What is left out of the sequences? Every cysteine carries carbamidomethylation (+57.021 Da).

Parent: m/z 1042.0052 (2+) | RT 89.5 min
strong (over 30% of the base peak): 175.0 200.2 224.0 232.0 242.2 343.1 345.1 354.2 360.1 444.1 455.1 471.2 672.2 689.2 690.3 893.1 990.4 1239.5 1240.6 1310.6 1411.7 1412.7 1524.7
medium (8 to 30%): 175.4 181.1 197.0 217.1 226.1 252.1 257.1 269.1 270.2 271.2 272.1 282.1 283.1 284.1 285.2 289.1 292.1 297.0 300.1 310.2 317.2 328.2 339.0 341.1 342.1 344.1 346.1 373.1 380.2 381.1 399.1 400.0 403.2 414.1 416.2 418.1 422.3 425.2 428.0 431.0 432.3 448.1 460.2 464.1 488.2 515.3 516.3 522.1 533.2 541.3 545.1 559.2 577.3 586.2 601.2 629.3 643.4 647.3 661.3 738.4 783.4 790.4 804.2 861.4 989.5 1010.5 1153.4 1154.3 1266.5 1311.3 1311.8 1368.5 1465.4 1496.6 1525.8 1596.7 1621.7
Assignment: AGAQCAITASYQATPAGFAAR (prob. 0.99)
Theoretical neutral mass: 2081.9953 Da; Error: +0.3 ppm; Bonds covered: 14 of 20; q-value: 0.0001; Order not fixed by the main ion series: A1-A3, S10-Y11, P15-G17
Fragment matches: 175.0 [y(1)] | 200.2 [b(3)] | 300.1 [a(4) or y(3)-NH3] | 310.2 [b(4)-H2O] | 317.2 [y(3)] | 328.2 [b(4)] | 460.2 [a(5)] | 464.1 [y(4)] | 471.2 [b(5)-NH3] | 488.2 [b(5)] | 559.2 [b(6)] | 672.2 [b(7)] | 689.2 [y(7)] | 690.3 [y(7) iso1] | 790.4 [y(8)] | 861.4 [y(9)] | 989.5 [y(10)] | 1239.5 [y(12)] | 1310.6 [y(13)] | 1411.7 [y(14)] | 1412.7 [y(14) iso1] | 1524.7 [y(15)] | 1525.8 [y(15) iso1]

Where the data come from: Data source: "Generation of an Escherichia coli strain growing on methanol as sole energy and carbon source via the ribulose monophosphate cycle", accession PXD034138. The sample comes from Escherichia coli. The sample: material: cells. The digesting enzyme was trypsin. Mass spectrometer used: Orbitrap Fusion Lumos. Low-resolution MS/MS; allow 0.5 m/z on fragment masses.